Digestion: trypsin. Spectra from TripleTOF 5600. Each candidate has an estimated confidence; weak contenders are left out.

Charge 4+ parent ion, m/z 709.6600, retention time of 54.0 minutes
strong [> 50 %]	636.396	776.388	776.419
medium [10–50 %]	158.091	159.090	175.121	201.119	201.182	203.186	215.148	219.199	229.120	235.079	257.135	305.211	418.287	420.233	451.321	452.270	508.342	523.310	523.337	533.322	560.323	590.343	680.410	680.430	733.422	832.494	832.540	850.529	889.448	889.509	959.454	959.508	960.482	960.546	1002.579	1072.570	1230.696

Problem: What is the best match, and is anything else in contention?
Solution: [iTRAQ8plex]-DLGADIILDIATLTGAQGIATGK[iTRAQ8plex]
Reliability: very high

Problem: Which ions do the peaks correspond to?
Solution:
* 420.233 = b1+
* 451.321 = y1+
* 508.342 = y2+
* 533.322 = b2+
* 590.343 = b3+
* 680.430 = y4+
* 776.419 = b5+
* 850.529 = y6+
* 889.509 = b6+
* 1002.579 = b7+
* 1230.696 = b9+

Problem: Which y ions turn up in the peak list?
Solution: y1, y2, y4 and y6.

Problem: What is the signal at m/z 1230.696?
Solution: Peak m/z 1230.696 -> b9+: the first 9 residues (DLGADIILD), charge 1+.

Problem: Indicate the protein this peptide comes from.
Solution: t-SNARE coiled-coil homology domain-containing protein (A0ABI7WK06), residues 608 to 630; number of other genes with the same peptide: 5.

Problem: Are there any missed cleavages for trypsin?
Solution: There are none.